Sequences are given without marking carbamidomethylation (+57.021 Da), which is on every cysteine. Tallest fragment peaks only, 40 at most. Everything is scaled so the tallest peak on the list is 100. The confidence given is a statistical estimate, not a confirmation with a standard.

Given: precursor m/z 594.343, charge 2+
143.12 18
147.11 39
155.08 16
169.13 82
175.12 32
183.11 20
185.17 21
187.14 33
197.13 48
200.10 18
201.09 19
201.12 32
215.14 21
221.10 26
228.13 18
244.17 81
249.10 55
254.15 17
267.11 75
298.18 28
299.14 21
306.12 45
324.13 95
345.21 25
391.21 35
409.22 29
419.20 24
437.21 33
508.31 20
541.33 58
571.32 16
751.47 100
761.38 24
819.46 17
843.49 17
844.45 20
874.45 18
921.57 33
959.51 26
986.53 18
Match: Q[Deamidated]HGIPIPVTPK, high, 99%
Molecular formula: C55H90N14O15
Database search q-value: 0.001
Organism: Rattus norvegicus
Precursor neutral mass: 1186.671 Da
Explained peaks: 147.11 [y1]; 169.13 [PV-CO internal]; 183.11 [VT-H2O internal]; 197.13 [PV internal]; 201.12 [VT internal]; 244.17 [y2]; 249.10 [b2-H2O]; 267.11 [b2]; 298.18 [PVT internal]; 306.12 [b3-H2O]; 324.13 [b3]; 345.21 [y3]; 409.22 [a4]; 419.20 [b4-H2O]; 437.21 [b4]; 508.31 [PIPVT internal]; 541.33 [y5]; 751.47 [y7]; 921.57 [y9]

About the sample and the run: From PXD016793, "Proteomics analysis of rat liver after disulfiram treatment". The sample is from Rattus norvegicus. Sample details: strain: Sprague-Dawley; material: liver; treatment: none (standard diet alone); dose: 0 mg/kg body weight; medium: standard diet; time: 12 weeks. Cleaved with trypsin. Mass spectrometer: Q Exactive. Fragmentation method: HCD.